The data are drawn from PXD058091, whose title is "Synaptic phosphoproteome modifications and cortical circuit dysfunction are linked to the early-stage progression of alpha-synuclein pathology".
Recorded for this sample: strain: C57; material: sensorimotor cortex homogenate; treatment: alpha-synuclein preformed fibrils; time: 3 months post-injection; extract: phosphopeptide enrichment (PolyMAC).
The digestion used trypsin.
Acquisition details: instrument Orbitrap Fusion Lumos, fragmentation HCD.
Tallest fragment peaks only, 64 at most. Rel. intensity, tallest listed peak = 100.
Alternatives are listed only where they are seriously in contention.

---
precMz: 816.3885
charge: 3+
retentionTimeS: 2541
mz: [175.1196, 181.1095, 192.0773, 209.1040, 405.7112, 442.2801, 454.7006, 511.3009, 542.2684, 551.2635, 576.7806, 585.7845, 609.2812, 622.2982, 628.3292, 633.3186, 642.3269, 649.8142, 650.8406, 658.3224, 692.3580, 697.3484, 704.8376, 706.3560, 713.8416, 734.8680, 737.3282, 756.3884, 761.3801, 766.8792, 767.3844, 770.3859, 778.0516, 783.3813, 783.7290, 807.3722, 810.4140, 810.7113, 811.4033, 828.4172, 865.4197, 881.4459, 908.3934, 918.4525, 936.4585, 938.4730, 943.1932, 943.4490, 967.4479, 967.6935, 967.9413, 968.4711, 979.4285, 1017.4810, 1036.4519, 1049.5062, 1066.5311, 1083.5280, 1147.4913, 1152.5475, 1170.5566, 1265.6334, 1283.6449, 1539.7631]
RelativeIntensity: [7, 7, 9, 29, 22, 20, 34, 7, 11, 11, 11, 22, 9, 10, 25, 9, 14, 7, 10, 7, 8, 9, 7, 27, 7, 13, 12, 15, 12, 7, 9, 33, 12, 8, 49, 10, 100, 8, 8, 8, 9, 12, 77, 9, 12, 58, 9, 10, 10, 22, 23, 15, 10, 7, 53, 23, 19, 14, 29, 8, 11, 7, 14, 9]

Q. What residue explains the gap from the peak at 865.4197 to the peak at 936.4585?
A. Spacing 71.0388 -> alanine (A), residue mass 71.0371.

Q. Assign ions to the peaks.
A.
- y1, 175.12
- int(HA-CO), 181.11
- int(HA), 209.10
- y8-H3PO4++, 405.71
- y4, 442.28
- y8++, 454.70
- y5-H3PO4, 511.30
- b10++, 542.27
- b5, 551.26
- b11-H2O++, 576.78
- b11++, 585.78
- y5, 609.28
- b6, 622.30
- b12-H2O++, 633.32
- b12++, 642.33
- b13-H2O++, 697.35
- b13++, 706.36
- b14++, 734.87
- b7, 737.33
- b15-H2O++, 761.38
- b15++, 770.39
- prec-H3PO4+++, 783.73
- y8-H3PO4, 810.41
- prec-NH3+++, 810.71
- b8, 865.42
- y9-H3PO4, 881.45
- y8, 908.39
- b9-H2O, 918.45
- b9, 936.46
- y10-H3PO4, 938.47
- y9, 979.43
- y19++, 1017.48
- y10, 1036.45
- y11-H3PO4, 1066.53
- b10, 1083.53
- y11-NH3, 1147.49
- b11-H2O, 1152.55
- b11, 1170.56
- b12-H2O, 1265.63
- b12, 1283.64
- b15, 1539.76

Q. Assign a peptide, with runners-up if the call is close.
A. LGDQHADKAFSIQGAPSDS[+79.9663]GPLR
Estimated confidence: very high, 99%

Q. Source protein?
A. Amphiphysin (Amph, Q7TQF7), residues 234 to 256 (not unique: other genes encoding it, 1).